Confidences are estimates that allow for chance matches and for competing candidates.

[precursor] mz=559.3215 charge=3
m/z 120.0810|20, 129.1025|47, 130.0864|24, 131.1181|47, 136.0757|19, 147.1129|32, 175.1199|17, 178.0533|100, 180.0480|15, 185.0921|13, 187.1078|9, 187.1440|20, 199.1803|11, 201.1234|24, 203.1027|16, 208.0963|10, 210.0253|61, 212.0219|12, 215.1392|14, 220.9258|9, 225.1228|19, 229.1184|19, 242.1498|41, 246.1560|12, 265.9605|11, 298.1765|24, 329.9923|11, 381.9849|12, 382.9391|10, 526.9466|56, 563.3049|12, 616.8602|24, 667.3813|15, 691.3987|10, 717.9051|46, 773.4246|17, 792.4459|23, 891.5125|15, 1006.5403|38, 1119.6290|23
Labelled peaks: 129.1025: y1-18, 130.0864: y1-17, 147.1129: y1, 225.1228: b2-17, 242.1498: b2, 563.3049: y5, 616.8602: y11^2+, 667.3813: y12^2+, 691.3987: y6, 717.9051: y13^2+, 773.4246: y14-17^2+, 792.4459: y7, 891.5125: y8, 1006.5403: y9, 1119.6290: y10
Assignment: LQTTLLDVTKSESIK
Match confidence: 99%
Molecular formula: C73H130N18O26
Intensity explained: 40%
Cleavages seen: 10 of 14
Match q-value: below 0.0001
Protein: Short-chain dehydrogenase/reductase family 9C member 7 (SDR9C7, Q8NEX9)
Species: Homo sapiens
Neutral mass: 1674.943 Da

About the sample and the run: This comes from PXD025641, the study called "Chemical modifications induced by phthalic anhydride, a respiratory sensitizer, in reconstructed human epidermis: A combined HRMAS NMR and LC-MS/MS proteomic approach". The sample derives from Homo sapiens. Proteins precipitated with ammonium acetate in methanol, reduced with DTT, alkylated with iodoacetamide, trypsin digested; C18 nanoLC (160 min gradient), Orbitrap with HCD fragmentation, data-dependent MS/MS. Recorded for this sample: material: reconstructed human epidermis. Digestion of the proteins employed trypsin. Mass spectrometer used: Q Exactive HF.